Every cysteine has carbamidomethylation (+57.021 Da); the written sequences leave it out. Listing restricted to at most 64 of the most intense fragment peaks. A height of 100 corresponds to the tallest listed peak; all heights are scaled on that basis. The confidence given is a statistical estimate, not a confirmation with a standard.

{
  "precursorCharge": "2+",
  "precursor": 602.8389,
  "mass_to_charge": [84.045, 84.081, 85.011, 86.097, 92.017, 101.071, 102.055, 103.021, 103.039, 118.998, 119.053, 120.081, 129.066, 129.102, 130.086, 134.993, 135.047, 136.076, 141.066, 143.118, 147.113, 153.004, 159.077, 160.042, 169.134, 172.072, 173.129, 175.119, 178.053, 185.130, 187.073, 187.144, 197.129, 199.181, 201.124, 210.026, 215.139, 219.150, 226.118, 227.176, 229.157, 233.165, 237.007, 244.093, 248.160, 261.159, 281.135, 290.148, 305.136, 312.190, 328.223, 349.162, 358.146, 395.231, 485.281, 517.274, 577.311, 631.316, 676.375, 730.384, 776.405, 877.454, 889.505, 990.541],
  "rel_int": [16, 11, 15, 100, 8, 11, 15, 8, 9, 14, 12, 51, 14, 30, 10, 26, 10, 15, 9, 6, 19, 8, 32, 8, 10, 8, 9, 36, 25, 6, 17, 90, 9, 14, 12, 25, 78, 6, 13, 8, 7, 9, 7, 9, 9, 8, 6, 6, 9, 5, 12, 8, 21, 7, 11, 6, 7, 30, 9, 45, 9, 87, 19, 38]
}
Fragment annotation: 175.119 [y1], 290.148 [y2], 517.274 [y4], 631.316 [y5], 730.384 [y6], 877.454 [y7], 990.541 [y8], 215.139 [b2], 328.223 [b3], 197.129 [b2-H2O], 187.144 [a2], 199.181 [internal LI-CO], 227.176 [internal LI], 233.165 [internal IF-CO], 261.159 [internal IF], 86.097 [imm. L/I], 120.081 [imm. F]
Best hit: TLIFVNNIDR
Match confidence: 99%
Modifications: none | Elemental formula: C54H89N15O16 | Theoretical neutral mass: 1203.6612 Da | Precursor mass error: +1.7 ppm | Cleavages seen: 7 of 9 | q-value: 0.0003 | Source protein: ATP-dependent RNA helicase DBP9 (DBP9, Q06218) | Position in protein: 276-285 | Order not fixed by the main ion series: T1-L2, N7-I8

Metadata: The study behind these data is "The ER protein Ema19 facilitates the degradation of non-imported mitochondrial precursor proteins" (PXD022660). Species listed for the study: Chlamydomonas reinhardtii and Saccharomyces cerevisiae. Yeast grown in full glucose medium, glass-bead lysis, GFP-Trap pull-down, on-bead trypsin digest, C18 stage tips; 30 cm C18 column, 90 min gradient, Q Exactive HF, data-dependent top15 HCD. Sample conditions: material: cell lysate; medium: full medium with 2% glucose; extract: GFP-Trap co-immunoprecipitation, on-bead tryptic digest. Proteins were cut into peptides with trypsin. The instrument was Q Exactive HF. Multiply charged fragments may be listed at their singly charged m/z, since the data were charge-deconvoluted.